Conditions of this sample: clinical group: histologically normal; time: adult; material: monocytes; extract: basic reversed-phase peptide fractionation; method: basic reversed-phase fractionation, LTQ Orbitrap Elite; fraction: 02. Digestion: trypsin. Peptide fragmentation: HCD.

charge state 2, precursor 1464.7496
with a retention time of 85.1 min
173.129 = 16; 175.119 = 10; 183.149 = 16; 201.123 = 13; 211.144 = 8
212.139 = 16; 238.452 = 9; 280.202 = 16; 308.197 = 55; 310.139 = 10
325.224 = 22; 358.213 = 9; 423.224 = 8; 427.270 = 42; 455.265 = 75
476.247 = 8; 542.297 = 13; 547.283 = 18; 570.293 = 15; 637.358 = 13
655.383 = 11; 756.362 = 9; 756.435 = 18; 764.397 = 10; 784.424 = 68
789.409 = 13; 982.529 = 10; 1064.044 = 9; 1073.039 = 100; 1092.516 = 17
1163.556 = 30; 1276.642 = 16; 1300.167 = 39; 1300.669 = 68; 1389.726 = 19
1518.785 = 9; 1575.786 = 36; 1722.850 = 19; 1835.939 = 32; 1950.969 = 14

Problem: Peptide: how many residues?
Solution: 27 amino acid residues.

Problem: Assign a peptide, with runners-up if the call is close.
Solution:
1) SLEPPLFPPDLFGELLASSELEATAER	firm

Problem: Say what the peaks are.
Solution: 173.129 a2 | 175.119 y1 | 183.149 int(PL-CO) | 201.123 b2 | 211.144 int(PL) | 308.197 int(PPL) | 310.139 int(PPD) | 358.213 int(PLF) | 423.224 int(PPDL) | 455.265 int(PPLF) | 476.247 y4 | 547.283 y5 | 570.293 int(PPDLF) | 637.358 b6 | 784.424 b7 | 789.409 y7 | 1064.044 y20-H2O^2 | 1073.039 y20^2 | 1092.516 y10 | 1163.556 y11 | 1276.642 y12 | 1300.167 y24^2 | 1300.669 y24^2 M+1 | 1389.726 y13 | 1575.786 y15 | 1722.850 y16 | 1835.939 y17 | 1950.969 y18

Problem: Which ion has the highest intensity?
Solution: m/z 1073.039 is y20^2: the last 20 residues (PPDLFGELLASSELEATAER), charge 2+.